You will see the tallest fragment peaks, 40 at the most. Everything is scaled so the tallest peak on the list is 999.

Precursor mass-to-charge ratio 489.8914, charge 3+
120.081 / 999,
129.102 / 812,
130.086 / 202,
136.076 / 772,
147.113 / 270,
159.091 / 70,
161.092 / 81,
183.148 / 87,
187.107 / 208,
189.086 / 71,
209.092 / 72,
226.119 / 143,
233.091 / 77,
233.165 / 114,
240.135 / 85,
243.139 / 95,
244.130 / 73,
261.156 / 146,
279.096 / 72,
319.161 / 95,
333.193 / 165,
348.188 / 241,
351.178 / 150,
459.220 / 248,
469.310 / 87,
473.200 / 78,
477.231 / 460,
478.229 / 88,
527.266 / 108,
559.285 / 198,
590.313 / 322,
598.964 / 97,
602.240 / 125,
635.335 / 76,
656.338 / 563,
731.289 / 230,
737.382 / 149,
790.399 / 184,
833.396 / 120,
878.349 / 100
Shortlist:
1) NKDDEEFIESNK 99%
Monoisotopic mass: 1466.6525 Da; Precursor error: -0.1 ppm; Residues whose order the peaks leave open: N1-D4
Peak assignments: imm(F) at 120.08, y1-H2O+ at 129.10, y1-NH3+ at 130.09, y1+ at 147.11, b2-NH3+ at 226.12, y2-NH3+ at 244.13, y2+ at 261.16, y3+ at 348.19, y4-H2O+ at 459.22, b4+ at 473.20, y4+ at 477.23, y5+ at 590.31, b5+ at 602.24, b6+ at 731.29, y6+ at 737.38, b7+ at 878.35

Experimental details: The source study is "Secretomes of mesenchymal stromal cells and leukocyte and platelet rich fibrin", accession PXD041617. Sample: Homo sapiens. Experimental condition: material: L-PRF conditioned medium; extract: conditioned medium, 3 kDa ultrafiltration. The protease here was trypsin. Setup: LTQ Orbitrap Elite, HCD.